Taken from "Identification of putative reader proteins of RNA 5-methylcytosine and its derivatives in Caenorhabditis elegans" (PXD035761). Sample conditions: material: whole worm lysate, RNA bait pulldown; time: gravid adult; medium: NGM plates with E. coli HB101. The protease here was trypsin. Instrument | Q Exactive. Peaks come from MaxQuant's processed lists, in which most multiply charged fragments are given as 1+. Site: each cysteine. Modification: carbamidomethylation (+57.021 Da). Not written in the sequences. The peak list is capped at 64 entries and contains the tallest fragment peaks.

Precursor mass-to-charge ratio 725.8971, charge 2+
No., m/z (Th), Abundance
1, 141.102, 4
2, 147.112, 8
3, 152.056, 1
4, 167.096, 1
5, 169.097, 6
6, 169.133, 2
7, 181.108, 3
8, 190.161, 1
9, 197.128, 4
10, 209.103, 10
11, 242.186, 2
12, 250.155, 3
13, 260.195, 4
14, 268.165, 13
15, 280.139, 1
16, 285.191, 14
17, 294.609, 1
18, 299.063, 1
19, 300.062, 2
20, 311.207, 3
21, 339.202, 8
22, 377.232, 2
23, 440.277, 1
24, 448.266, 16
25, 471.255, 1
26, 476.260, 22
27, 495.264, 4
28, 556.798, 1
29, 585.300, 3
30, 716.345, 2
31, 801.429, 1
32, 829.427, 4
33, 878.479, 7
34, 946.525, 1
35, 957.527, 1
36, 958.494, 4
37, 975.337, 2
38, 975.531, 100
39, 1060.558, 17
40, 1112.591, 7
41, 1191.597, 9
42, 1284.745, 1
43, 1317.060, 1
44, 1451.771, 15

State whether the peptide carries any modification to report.
No, nothing to report.

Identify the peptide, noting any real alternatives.
  APVAHPPYINMIK (almost certain)

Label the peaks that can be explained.
141.10	a2
147.11	y1
169.10	b2
169.13	int(PV-28)
181.11	int(AH-28)
197.13	int(PV)
209.10	int(AH)
242.19	y2-18
250.16	b3-18
260.20	y2
268.17	b3
311.21	a4
339.20	b4
448.27	a5
476.26	b5
556.80	y9^2
585.30	int(PPYIN)
716.35	int(PPYINM)
878.48	y7
975.53	y8
1060.56	b10
1112.59	y9
1191.60	b11

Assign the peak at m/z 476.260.
It is b5 at m/z 476.260: the first 5 residues (APVAH), charge 1+.

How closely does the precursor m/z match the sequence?
The calculated value is m/z 725.8974, and the resulting error is -0.4 ppm.

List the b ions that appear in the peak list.
b2, b3, b4, b5, b10 and b11.